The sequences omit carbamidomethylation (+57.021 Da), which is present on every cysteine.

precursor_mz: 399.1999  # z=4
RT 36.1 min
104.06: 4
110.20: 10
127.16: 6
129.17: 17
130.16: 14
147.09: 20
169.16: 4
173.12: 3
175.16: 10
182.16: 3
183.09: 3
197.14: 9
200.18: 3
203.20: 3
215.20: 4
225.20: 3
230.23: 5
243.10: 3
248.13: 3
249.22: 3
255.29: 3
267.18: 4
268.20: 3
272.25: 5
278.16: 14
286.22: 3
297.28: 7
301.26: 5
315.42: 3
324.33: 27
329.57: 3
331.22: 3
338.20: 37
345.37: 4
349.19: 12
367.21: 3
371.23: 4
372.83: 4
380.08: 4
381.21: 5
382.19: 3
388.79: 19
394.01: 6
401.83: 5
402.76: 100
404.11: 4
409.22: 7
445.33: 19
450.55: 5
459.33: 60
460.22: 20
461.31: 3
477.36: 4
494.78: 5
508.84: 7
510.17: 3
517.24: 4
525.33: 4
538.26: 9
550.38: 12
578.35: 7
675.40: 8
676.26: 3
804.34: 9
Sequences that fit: {"DRHEHELVTQAMK": "very strong, 99%"}
Modifications: none | Chemical formula: C66H108N22O22S | Mass error: -1.5 ppm | Share of listed intensity explained: 59% | Precursor neutral mass: 1592.770 Da | Residues whose order the peaks leave open: D1-R2
Assignments: 402.76: b6++ | 459.33: b7++ | 338.20: b5++ | 147.09: y1+ | 129.17: y1-H2O+ | 278.16: y2+ | 349.19: y3+ | 550.38: b9-H2O++ | 110.20: Imm-H | 175.16: y3++ | 538.26: b4+ | 804.34: b6+ | 675.40: b5+ | 578.35: y5+ | 409.22: b3+ | 508.84: b8++ | 381.21: a3+ | 272.25: b2+ | 104.06: Imm-M | 477.36: y4+ | 676.26: b5+ 13C

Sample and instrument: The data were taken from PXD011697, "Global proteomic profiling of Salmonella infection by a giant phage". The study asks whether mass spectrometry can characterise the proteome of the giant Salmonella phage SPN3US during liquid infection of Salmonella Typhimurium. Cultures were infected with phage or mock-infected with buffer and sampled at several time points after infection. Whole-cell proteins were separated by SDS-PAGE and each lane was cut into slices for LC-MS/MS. Experimental condition: organism: Salmonella enterica serovar Typhimurium; material: cells; medium: M9CA medium with glucose. Protease: trypsin. The instrument used was Orbitrap Fusion Lumos. Fragment masses are of low resolution, good to about 0.5 m/z.